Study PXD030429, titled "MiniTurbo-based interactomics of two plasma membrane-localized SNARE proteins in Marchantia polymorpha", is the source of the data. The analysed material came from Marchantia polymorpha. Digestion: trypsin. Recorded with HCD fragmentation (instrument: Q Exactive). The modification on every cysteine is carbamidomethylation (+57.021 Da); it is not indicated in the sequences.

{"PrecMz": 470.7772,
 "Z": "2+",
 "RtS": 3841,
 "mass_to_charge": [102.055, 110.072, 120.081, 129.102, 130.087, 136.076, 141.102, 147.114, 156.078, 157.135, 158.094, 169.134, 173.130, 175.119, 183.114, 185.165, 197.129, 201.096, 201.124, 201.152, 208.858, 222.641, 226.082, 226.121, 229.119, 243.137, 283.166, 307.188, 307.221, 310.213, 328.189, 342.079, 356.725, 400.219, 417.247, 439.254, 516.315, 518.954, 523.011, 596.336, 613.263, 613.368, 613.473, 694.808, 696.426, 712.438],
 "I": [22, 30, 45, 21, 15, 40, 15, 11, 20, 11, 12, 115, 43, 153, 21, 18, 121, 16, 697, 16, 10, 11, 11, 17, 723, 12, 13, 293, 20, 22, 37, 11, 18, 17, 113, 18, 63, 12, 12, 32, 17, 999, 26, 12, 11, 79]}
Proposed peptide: DLVPVIER (99%)
Calculated mass: 939.5389 Da
Explained intensity: 87%
Measured neutral mass: 939.540 Da
Fragment annotation: 175.12 (y1); 417.25 (y3); 516.32 (y4); 613.37 (y5); 307.19 (y5++); 712.44 (y6); 356.73 (y6++); 229.12 (b2); 328.19 (b3); 158.09 (y1-NH3); 400.22 (y3-NH3); 596.34 (y5-NH3); 201.12 (a2); 169.13 (internal VP-CO); 197.13 (internal VP); 310.21 (internal LVP); 439.25 (internal PVIE); 102.06 (Imm-E)